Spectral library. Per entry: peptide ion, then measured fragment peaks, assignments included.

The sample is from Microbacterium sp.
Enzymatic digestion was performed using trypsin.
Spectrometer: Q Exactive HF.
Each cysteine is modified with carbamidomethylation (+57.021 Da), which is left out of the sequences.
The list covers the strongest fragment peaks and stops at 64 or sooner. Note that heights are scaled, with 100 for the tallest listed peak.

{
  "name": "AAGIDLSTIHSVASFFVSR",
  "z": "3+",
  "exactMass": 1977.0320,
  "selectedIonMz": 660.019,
  "peaks": [[1350.701, 12], [1136.585, 92, "y10"], [999.520, 100, "y9"], [912.493, 34, "y8"], [813.423, 47, "y7"], [742.389, 13, "y6"], [508.284, 15, "y4"], [313.094, 11], [286.140, 18, "internal-GID"], [285.192, 22], [242.782, 10], [229.118, 15, "internal-ID"], [200.103, 50, "b3"], [143.118, 55], [143.081, 44, "b2"]]
}
ID confidence: 0.99